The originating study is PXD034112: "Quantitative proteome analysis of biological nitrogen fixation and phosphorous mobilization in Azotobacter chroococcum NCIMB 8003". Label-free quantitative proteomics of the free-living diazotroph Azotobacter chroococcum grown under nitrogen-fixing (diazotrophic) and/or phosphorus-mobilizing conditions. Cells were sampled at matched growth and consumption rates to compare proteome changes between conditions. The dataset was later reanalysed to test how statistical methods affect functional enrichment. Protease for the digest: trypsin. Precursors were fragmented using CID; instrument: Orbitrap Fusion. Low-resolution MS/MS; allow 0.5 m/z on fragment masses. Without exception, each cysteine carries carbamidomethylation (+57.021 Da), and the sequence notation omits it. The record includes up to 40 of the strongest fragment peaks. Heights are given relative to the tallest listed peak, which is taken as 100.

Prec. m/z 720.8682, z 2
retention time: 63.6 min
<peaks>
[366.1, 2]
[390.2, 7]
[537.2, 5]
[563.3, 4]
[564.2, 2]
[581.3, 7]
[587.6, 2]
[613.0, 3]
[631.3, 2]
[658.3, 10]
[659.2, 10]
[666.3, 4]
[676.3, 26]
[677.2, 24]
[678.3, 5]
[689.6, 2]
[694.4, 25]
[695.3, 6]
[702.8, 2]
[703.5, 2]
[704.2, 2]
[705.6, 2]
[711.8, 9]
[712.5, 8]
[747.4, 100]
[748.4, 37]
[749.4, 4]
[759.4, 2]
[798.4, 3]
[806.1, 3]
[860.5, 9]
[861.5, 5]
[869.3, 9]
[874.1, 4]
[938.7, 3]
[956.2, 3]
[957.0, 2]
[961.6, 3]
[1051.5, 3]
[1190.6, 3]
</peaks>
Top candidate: SYDNTIPLFGSAR
Match probability: 99%
Modified residues: none; Molecular formula: C64H97N17O21; Monoisotopic mass: 1439.7045 Da; Precursor error: +12.0 ppm; Matched intensity: 70%; Cleavages seen: 7 of 12; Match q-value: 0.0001; Neutral mass: 1439.722 Da; Order not shown by the fragments: S1-Y2, P7-L8, G10-R13
Marked peaks: b3 (366.1), y4 (390.2), y5 (537.2), b5-H2O (563.3), b5 (581.3), a6 (666.3), b6-H2O (676.3), b6 (694.4), b6 13C (695.3), prec-H2O++ (711.8), y7 (747.4), y7 13C (748.4), y8 (860.5), y8 13C (861.5), y9 (961.6), b9 (1051.5), y11 (1190.6)